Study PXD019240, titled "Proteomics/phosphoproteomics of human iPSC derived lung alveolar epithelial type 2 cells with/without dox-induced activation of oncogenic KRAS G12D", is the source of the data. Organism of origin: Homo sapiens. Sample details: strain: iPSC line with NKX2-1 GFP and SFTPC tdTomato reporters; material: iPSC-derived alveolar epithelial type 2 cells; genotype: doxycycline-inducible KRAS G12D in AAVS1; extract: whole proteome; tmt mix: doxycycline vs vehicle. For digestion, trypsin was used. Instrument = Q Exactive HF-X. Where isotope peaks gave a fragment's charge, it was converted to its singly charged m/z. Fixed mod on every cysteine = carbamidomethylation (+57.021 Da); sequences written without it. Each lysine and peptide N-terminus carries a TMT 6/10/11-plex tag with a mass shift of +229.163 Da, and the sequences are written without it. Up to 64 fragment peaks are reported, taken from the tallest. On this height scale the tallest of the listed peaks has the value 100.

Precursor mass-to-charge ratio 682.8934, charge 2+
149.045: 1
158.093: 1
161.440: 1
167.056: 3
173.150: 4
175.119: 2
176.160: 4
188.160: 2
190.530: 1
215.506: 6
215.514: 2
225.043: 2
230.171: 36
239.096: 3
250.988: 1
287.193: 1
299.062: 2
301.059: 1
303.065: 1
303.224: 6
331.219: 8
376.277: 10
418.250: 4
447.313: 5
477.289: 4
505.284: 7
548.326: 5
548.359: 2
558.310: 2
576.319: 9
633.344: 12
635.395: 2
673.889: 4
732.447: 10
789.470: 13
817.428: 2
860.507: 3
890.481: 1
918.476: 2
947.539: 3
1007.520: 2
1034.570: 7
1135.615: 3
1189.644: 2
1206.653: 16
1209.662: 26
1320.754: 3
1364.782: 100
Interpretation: TSSAGPSTAK
Match probability: 99%
Other possibilities: -
Matched intensity: 74% | Cleavages seen: 9 of 9 | Protein: Integrator complex subunit 12 (INTS12, Q96CB8) | Taxon: Homo sapiens | Neutral mass: 1363.772 Da | Residues the ladder does not order: none
Ion assignments: 376.277 [y(1)], 447.313 [y(2)], 548.359 [y(3)], 635.395 [y(4)], 732.447 [y(5)], 789.470 [y(6)], 860.507 [y(7)], 947.539 [y(8)], 1034.570 [y(9)], 331.219 [b(1)], 418.250 [b(2)], 505.284 [b(3)], 576.319 [b(4)], 633.344 [b(5)], 817.428 [b(7)], 918.476 [b(8)], 558.310 [b(4)-H2O], 303.224 [a(1)], 477.289 [a(3)], 548.326 [a(4)], 890.481 [a(8)], 673.889 [p-H2O(2+)], 1364.782 [p], 230.171 [tag ion]